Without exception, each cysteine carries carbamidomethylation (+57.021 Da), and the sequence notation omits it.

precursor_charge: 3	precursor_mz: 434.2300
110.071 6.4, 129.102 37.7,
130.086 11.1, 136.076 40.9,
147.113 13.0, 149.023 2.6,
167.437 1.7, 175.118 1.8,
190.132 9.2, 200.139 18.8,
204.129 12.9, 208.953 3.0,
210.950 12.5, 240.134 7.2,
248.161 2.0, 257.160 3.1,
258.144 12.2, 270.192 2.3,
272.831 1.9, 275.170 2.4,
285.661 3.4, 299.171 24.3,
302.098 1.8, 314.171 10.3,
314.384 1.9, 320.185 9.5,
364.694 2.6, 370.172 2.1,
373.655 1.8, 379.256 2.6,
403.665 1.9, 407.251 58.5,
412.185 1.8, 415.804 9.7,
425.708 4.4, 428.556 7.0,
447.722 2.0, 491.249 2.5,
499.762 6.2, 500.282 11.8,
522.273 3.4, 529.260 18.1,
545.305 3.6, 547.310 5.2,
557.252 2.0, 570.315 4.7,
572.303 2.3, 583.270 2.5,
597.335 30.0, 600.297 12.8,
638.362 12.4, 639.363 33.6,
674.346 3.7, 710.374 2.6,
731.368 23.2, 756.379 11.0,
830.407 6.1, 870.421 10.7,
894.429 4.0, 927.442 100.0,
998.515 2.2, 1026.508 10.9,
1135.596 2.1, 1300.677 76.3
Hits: {"RLHYGENGVQK": "near certain"}
Formula: C56H89N19O17
Error: -0.2 ppm
Matched intensity: 63%
From protein: Semenogelin-1 (SEMG1, P04279)
Organism: Homo sapiens
Measured neutral mass: 1299.668 Da
Order taken from the database: R1-L2
Annotated peaks: 110.07 is imm(H), 129.10 is y1-18, 130.09 is y1-17, 136.08 is imm(Y), 147.11 is y1, 204.13 is b3^2, 257.16 is y2-18, 258.14 is y2-17, 270.19 is b2, 275.17 is y2, 285.66 is b4^2, 314.17 is b5^2, 379.26 is a3, 407.25 is b3, 428.56 is parent-17^3, 447.72 is y8^2, 545.31 is y5, 570.32 is b4, 674.35 is y6, 731.37 is y7, 756.38 is b6, 870.42 is b7, 894.43 is y8, 927.44 is b8, 998.52 is a9, 1026.51 is b9, 1300.68 is parent

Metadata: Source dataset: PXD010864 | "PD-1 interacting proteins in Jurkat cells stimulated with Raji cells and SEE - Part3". Sample: Homo sapiens. Conditions of this sample: strain: Jurkat T cells with Raji B cells; material: cell lysate; extract: Strep-Tactin affinity purification of PD-1 complexes. Protease for the digest: trypsin. The peptides were measured on Orbitrap Fusion Lumos. Fragment peaks have been charge-reduced to 1+ wherever their charge could be determined.